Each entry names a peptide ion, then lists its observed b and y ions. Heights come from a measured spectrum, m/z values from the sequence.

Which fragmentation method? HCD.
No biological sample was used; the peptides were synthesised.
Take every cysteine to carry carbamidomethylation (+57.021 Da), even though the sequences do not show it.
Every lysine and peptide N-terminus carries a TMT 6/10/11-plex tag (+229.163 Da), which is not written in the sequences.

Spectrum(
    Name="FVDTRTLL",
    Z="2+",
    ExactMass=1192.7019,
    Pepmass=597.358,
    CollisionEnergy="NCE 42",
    mz=np.array([132.102,245.186,346.234,377.239,424.745,475.269,476.307,502.335,531.811,591.334,603.382,692.382,718.409,817.478]),
    RelativeIntensity=np.array([0.04,0.06,0.01,0.27,0.11,0.03,0.21,0.04,0.04,0.98,1.00,0.09,0.03,0.05]),
    ann=["y1","y2","y3","b1","b5(2+)","b6(2+)","b2","y4","b7(2+)","b3","y5","b4","y6","y7"]
)

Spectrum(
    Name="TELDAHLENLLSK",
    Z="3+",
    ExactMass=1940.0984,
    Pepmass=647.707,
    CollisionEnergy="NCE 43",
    mz=np.array([331.218,376.276,448.737,460.260,463.308,505.279,569.801,573.345,576.392,626.822,683.364,688.371,689.476,759.409,803.519,896.468,932.561,1045.646]),
    RelativeIntensity=np.array([0.06,0.22,0.42,0.16,0.48,0.07,0.09,0.08,0.30,0.07,0.01,1.00,0.06,0.86,0.08,0.06,0.07,0.03]),
    ann=["b1","y1","b6(2+)","b2","y2","b7(2+)","b8(2+)","b3","y3","b9(2+)","b10(2+)","b4","y4","b5","y5","b6","y6","y7"]
)

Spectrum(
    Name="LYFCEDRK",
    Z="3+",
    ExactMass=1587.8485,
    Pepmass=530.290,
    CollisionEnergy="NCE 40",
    mz=np.array([266.692,324.206,343.254,376.276,388.727,468.742,506.318,532.377,542.276,607.297,623.808,653.386,776.446,813.417,936.477,942.459,1057.486,1083.545,1246.609]),
    RelativeIntensity=np.array([0.64,0.47,0.64,0.60,0.03,0.04,1.00,0.08,0.10,0.05,0.33,0.43,0.05,0.16,0.05,0.09,0.20,0.09,0.06]),
    ann=["y2(2+)","y3(2+)","b1","y1","y4(2+)","y5(2+)","b2","y2","y6(2+)","b7(2+)","y7(2+)","b3","y4","b4","y5","b5","b6","y6","y7"]
)